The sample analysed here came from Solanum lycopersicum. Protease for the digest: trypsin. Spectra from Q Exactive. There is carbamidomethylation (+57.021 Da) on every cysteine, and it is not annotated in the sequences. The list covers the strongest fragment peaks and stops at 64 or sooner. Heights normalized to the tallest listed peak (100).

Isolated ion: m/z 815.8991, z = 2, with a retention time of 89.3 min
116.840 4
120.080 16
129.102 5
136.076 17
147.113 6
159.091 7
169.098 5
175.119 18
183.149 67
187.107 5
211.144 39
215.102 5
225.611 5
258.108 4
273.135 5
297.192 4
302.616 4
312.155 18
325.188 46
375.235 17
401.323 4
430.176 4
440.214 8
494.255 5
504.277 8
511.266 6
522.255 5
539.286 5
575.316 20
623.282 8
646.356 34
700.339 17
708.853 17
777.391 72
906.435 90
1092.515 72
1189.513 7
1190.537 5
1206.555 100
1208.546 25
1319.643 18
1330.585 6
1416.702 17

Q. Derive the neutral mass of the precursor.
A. Multiplying (m/z − 1.00728) by 2 gives a neutral mass of 1629.784 Da.

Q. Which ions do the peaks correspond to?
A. 159.091 -> immonium W | 175.119 -> y1 | 183.149 -> int(PL-CO) | 187.107 -> a2 | 211.144 -> int(PL) | 215.102 -> b2 | 312.155 -> b3 | 325.188 -> int(PLN) | 375.235 -> y3 | 430.176 -> int(NWE) | 440.214 -> int(DPLN) | 504.277 -> y4 | 511.266 -> int(PLNW) | 522.255 -> b5-NH3 | 539.286 -> b5 | 575.316 -> y5 | 646.356 -> y6 | 700.339 -> y12-NH3^2+ | 708.853 -> y12^2+ | 777.391 -> y7 | 906.435 -> y8 | 1092.515 -> y9 | 1206.555 -> y10 | 1319.643 -> y11 | 1416.702 -> y12

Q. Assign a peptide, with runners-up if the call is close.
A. VDPLNWEMAAESLR
Confidence in the match: confident
Could also be: -

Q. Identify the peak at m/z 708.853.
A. The annotation at m/z 708.853 is y12^2+, which stands for the last 12 residues (PLNWEMAAESLR), charge 2+.

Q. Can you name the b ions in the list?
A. b2, b3 and b5.

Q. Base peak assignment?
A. m/z 1206.555, ion y10, the last 10 residues (NWEMAAESLR), charge 1+.

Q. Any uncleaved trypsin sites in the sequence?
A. No, none.